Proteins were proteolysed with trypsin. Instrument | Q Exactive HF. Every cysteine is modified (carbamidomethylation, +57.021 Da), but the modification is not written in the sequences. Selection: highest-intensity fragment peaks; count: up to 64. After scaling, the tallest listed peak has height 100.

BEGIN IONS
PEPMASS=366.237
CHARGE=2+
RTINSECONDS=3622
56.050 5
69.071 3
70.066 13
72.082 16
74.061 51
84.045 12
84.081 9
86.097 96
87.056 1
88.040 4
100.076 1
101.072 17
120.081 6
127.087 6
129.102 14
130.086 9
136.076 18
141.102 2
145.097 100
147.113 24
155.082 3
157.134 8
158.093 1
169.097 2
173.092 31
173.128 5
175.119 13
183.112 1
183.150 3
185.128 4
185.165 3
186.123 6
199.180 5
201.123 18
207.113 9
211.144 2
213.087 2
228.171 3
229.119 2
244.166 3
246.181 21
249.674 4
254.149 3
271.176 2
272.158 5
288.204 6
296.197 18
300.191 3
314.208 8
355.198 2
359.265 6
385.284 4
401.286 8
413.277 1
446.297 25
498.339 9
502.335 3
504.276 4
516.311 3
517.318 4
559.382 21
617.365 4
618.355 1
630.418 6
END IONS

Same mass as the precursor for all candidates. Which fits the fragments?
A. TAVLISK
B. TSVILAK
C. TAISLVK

Selected: C, TAISLVK.

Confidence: confident, 99%
Assigned peaks:
- y(1) +K, 147.113
- y(2) +V, 246.181
- y(3) +L, 359.265
- y(4) +S, 446.297
- y(5) +I, 559.382
- y(6) +A, 630.418
- b(2) +TA, 173.092
- y(1)-H2O, 129.102
- y(1)-NH3, 130.086
- y(2)-H2O, 228.171
- b(2)-H2O, 155.082
- b(4)-H2O, 355.198
- a(1), 74.061
- a(2), 145.097
- internal AI-CO, 157.134
- internal IS-CO, 173.128
- internal IS-H2O, 183.112
- internal AI, 185.128
- internal IS, 201.123
- internal AIS-H2O, 254.149
- internal AIS, 272.158
- internal ISL-H2O, 296.197
- internal SLV, 300.191
- internal ISL, 314.208
- internal ISLV, 413.277
- imm(V), 72.082
- imm(K-NH3), 84.081
- imm(L/I), 86.097